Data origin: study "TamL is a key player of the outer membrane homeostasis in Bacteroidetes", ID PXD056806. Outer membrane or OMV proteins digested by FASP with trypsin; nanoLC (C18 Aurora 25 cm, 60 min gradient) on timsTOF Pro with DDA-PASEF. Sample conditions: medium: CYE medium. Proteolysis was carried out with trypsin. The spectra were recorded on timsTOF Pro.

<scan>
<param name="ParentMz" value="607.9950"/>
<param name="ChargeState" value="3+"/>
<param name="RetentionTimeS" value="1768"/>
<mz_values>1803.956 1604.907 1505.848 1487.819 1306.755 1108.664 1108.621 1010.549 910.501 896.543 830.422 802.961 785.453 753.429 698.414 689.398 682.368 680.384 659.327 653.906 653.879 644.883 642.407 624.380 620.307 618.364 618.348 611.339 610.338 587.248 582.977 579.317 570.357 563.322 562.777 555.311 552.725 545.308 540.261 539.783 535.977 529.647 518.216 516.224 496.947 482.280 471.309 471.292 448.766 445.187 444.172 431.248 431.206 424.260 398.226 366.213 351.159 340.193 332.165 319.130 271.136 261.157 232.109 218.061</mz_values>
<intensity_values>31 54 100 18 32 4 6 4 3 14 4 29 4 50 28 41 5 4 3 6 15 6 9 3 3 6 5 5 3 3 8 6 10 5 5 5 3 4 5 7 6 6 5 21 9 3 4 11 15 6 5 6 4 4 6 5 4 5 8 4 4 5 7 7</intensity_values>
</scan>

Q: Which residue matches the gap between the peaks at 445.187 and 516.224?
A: The gap equals 71.037 and corresponds to alanine (A), which has a residue mass of 71.037.

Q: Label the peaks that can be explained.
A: 1505.848 -> y15+ | 1604.907 -> y16+ | 753.429 -> y15++ | 689.398 -> y14++ | 1306.755 -> y13+ | 802.961 -> y16++ | 698.414 -> y7+ | 516.224 -> b5+ | 1487.819 -> y15-H2O+ | 653.879 -> y13++ | 448.766 -> y9++ | 471.292 -> y4+ | 570.357 -> y5+ | 218.061 -> b2+ | 618.364 -> y12++ | 445.187 -> b4+ | 644.883 -> y13-H2O++ | 562.777 -> b11++ | 261.157 -> y2+ | 545.308 -> y11-H2O++ | 680.384 -> y14-H2O++ | 424.260 -> internal VPIN | 1010.549 -> y10+ | 624.380 -> y6-NH3+

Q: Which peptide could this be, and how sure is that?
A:
  GC(+57.02)VQAAKPNPTGAVPINK	0.99